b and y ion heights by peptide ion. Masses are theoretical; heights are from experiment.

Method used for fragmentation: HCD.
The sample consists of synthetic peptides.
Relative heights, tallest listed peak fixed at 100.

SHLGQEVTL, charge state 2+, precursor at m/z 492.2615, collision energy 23
132.102 29 y1
225.098 6 b2
233.150 100 y2
262.135 1 b5²⁺
326.656 6 b6²⁺
332.218 2 y3
338.182 5 b3
376.190 12 b7²⁺
395.204 2 b4
426.714 61 b8²⁺
461.261 1 y4
523.262 7 b5
652.305 38 b6
751.373 94 b7
759.425 1 y7
852.421 29 b8

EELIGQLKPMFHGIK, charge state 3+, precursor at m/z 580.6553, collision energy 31
147.113 12 y1
259.092 14 b2
260.197 4 y2
317.218 6 y3
372.177 5 b3
415.223 6 y7²⁺
454.277 4 y4
479.271 4 y8²⁺
535.813 4 y9²⁺
599.842 2 y10²⁺
601.346 5 y5
628.353 100 y11²⁺
643.844 2 b11²⁺
684.895 40 y12²⁺
732.386 5 y6
740.884 21 b13²⁺
741.437 23 y13²⁺
797.427 4 b14²⁺
805.958 3 y14²⁺
829.439 46 y7
957.534 9 y8
1070.618 5 y9
1255.698 2 y11

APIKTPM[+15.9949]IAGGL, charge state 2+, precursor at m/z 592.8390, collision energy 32
132.102 49 y1
169.097 44 b2
189.123 57 y2
246.145 38 y3
282.181 15 b3
304.692 7 b6²⁺
317.182 26 y4
378.210 100 b7²⁺
410.276 14 b4
430.266 6 y5
434.752 40 b8²⁺
470.270 16 b9²⁺
498.781 11 b10²⁺
511.324 29 b5
527.292 10 b11²⁺
557.320 35 y11²⁺
577.301 2 y6
608.377 2 b6
674.354 28 y7
755.412 73 b7
775.402 11 y8
868.496 39 b8
903.497 33 y9
939.533 31 b9
996.555 10 b10
1016.581 26 y10
1053.576 13 b11
1113.634 3 y11

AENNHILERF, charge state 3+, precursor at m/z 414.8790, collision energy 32
166.086 18 y1
201.087 20 b2
226.119 1 y3²⁺
283.620 1 b5²⁺
322.187 18 y2
339.203 1 y5²⁺
407.732 33 y6²⁺
451.230 29 y3
464.754 10 y7²⁺
521.775 19 y8²⁺
564.314 100 y4
566.232 4 b5
586.296 15 y9²⁺
677.398 74 y5
814.457 24 y6
928.500 5 y7

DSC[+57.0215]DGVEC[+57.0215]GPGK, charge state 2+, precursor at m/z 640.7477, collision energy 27
147.113 6 y1
203.066 18 b2
204.134 5 y2
301.187 26 y3
358.208 37 y4
363.097 17 b3
478.124 14 b4
518.239 46 y5
535.145 12 b5
539.718 74 y10²⁺
583.234 7 y11²⁺
634.214 14 b6
647.282 100 y6
746.350 20 y7
763.256 5 b7
803.372 84 y8
918.399 90 y9
923.287 3 b8
980.308 3 b9
1078.429 22 y10
1134.383 1 b11

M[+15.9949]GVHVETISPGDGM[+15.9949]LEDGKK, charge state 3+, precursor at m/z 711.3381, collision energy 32
147.113 26 y1
205.064 7 b2
304.133 6 b3
332.229 27 y3
385.679 14 b7²⁺
441.191 14 b4
447.256 8 y4
485.737 14 b9²⁺
533.248 6 y10²⁺
540.260 18 b5
576.299 15 y5
581.774 100 y11²⁺
625.290 21 y12²⁺
669.302 18 b6
689.383 18 y6
770.350 47 b7
883.434 35 b8
893.440 16 y8
970.466 43 b9
1008.467 14 y9
1065.488 19 y10
1162.541 48 y11

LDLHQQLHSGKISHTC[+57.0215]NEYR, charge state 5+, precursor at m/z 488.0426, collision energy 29
175.119 37 y1
229.118 44 b2
240.134 11 b4²⁺
338.182 100 y2
371.153 7 y5²⁺
421.677 27 y6²⁺
467.225 27 y3
479.261 23 b4
484.561 19 y12³⁺
490.206 10 y7²⁺
493.264 8 b8²⁺
530.248 41 y13³⁺
532.286 10 b14³⁺
533.722 14 y8²⁺
567.942 17 y14³⁺
581.268 53 y4
590.264 19 y9²⁺
610.629 17 y15³⁺
619.313 10 b16³⁺
653.315 54 y16³⁺
657.327 23 b17³⁺
682.822 26 y11²⁺
699.001 64 y17³⁺
726.338 44 y12²⁺
735.378 20 b6
741.298 17 y5
794.868 10 y13²⁺
842.346 24 y6

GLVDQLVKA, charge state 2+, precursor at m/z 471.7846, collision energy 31
171.113 71 b2
218.150 100 y2
270.181 12 b3
279.684 1 y5²⁺
317.218 34 y3
385.208 4 b4
386.732 5 y7²⁺
427.261 1 b8²⁺
430.302 19 y4
513.267 6 b5
558.361 30 y5
626.351 7 b6
673.388 96 y6
725.419 1 b7
772.456 92 y7